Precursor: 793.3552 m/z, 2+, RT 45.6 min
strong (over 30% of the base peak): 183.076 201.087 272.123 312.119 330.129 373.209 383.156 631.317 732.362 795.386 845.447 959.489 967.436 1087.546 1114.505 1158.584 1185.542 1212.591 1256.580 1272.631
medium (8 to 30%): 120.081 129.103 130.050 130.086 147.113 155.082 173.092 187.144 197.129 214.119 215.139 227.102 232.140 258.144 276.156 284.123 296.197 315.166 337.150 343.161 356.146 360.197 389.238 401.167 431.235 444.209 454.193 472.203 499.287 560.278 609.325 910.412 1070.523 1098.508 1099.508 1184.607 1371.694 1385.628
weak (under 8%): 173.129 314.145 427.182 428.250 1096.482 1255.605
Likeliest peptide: EAEAAFGN(+0.98)GEGYLEK
Est. probability: 0.99
Other candidates: n/a
Mods: deamidation on N8 | Theoretical neutral mass: 1584.6944 Da | Protein's organism: Paracoccus denitrificans | Order not shown by the fragments: E1-A2, G9-E10, G11-Y12
Assigned peaks: 147.113 = y1, 276.156 = y2, 389.238 = y3, 609.325 = y5, 795.386 = y7, 910.412 = y8, 967.436 = y9, 1114.505 = y10, 1185.542 = y11, 1256.580 = y12, 1385.628 = y13, 201.087 = b2, 330.129 = b3, 401.167 = b4, 472.203 = b5, 129.103 = y1-H2O, 130.086 = y1-NH3, 258.144 = y2-H2O, 183.076 = b2-H2O, 312.119 = b3-H2O, 383.156 = b4-H2O, 454.193 = b5-H2O, 173.092 = a2, 444.209 = a5, 272.123 = internal-AEA, 343.161 = internal-AEAA, 120.081 = immonium F

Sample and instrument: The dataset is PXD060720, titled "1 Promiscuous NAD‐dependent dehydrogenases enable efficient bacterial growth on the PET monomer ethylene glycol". The sample was prepared from Paracoccus denitrificans SD1. Conditions of this sample: material: cells. Enzyme used for proteolysis: trypsin. How were the spectra acquired? On Orbitrap Exploris 480, using HCD.